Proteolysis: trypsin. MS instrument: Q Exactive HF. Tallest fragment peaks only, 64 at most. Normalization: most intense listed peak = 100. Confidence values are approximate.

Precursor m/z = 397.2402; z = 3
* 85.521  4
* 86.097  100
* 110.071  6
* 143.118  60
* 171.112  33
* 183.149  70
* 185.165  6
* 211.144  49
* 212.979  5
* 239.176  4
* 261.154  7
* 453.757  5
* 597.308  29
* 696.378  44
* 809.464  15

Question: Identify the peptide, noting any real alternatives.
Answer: {"GLLPLVAQHGGK": "confident"}

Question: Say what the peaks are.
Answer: 86.097 = immonium L/I, 110.071 = immonium H, 143.118 = a2, 171.112 = b2, 183.149 = LP-CO internal, 211.144 = LP internal, 261.154 = y3, 453.757 = y9 2+, 597.308 = y6, 696.378 = y7, 809.464 = y8

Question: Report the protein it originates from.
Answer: AAA family ATPase (MLI01_05910, A0A4Y4B258, Microbacterium maritypicum), residues 1148 to 1159 (shared; other genes: 3).